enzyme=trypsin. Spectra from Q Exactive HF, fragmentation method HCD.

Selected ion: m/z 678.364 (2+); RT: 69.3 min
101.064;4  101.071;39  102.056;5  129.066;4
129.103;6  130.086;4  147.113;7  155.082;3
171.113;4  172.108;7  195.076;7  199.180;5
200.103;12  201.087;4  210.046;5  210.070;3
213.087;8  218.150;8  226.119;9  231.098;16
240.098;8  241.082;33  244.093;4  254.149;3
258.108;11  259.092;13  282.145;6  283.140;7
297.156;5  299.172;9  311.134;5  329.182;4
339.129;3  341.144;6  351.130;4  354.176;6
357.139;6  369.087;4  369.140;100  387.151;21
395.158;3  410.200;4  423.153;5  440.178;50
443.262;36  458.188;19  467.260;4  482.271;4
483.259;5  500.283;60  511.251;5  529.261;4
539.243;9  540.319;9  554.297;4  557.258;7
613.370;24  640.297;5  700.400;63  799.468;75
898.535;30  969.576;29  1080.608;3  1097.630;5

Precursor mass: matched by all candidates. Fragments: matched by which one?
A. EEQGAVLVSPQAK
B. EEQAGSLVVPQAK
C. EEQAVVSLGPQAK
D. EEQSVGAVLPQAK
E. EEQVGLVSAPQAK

Answer: C, EEQAVVSLGPQAK.

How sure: 99%
Labelled peaks:
147.113  y1
218.150  y2
443.262  y4
500.283  y5
613.370  y6
700.400  y7
799.468  y8
898.535  y9
969.576  y10
1097.630  y11
259.092  b2
387.151  b3
458.188  b4
557.258  b5
129.103  y1-H2O
130.086  y1-NH3
329.182  y3-NH3
483.259  y5-NH3
1080.608  y11-NH3
540.319  y11-H2O++
241.082  b2-H2O
369.140  b3-H2O
440.178  b4-H2O
539.243  b5-H2O
102.056  a1
231.098  a2
529.261  a5
155.082  int GP
171.113  int AV
172.108  int QA-CO
200.103  int QA
226.119  int PQ
240.098  int EQ-H2O
258.108  int EQ
283.140  int GPQ
297.156  int PQA
299.172  int QAV
354.176  int GPQA
101.071  imm. Q